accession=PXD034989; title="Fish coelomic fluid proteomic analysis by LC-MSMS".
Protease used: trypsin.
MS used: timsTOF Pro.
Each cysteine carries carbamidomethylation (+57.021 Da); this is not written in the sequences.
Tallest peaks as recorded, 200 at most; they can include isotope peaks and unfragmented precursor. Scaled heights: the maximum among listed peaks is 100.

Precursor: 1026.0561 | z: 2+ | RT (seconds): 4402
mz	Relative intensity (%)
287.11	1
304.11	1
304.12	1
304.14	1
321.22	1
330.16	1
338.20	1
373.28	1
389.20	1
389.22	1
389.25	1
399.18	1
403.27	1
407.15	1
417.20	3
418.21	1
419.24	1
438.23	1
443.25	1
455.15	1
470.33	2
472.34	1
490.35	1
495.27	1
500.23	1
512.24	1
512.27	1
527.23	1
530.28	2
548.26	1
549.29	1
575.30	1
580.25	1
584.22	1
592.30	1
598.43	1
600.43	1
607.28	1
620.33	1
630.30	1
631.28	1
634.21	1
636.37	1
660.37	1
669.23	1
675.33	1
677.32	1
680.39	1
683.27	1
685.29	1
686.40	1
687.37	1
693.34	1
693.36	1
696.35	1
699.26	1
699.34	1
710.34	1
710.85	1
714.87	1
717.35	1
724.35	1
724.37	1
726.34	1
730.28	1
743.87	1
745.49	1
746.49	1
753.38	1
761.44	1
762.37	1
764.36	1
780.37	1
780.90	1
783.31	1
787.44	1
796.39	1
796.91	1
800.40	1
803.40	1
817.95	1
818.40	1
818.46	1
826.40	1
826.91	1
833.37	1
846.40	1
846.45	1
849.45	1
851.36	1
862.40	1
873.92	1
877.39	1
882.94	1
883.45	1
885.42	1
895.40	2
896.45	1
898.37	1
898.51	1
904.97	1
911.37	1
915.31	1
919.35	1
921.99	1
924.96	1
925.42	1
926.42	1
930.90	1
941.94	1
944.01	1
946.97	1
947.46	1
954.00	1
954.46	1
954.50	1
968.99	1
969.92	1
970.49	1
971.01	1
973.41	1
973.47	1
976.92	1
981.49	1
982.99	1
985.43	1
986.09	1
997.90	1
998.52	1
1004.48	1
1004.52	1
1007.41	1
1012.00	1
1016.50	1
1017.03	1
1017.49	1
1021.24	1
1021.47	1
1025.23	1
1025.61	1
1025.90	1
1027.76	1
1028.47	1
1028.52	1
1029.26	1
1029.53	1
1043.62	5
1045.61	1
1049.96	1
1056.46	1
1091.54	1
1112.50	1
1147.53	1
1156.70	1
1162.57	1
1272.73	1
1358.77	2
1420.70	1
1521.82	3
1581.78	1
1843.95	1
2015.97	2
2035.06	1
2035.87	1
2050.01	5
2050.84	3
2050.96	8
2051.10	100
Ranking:
1. SSEILYSDLPSNFKPIIK (prob. 45%)
2. SSEIIYSDLPSNFKPIIK (prob. 45%)
I/L variants: identical fragment masses.
Annotated peaks, assuming the first: b3 = 304.11, y3 = 373.28, a4 = 389.20, b4 = 417.20, y4 = 470.33, b5-H2O = 512.27, b5 = 530.28, y5 = 598.43, y11++ = 636.37, b6-H2O = 675.33, b6 = 693.34, y6 = 745.49, y6 M+1 = 746.49, b7-H2O = 762.37, b7 = 780.37, y14++ = 817.95, b8-H2O = 877.39, b8 = 895.40, b16++ = 896.45, y9 = 1043.62, y10 = 1156.70, y12 = 1358.77, y13 = 1521.82, b14 = 1581.78, precursor = 2051.10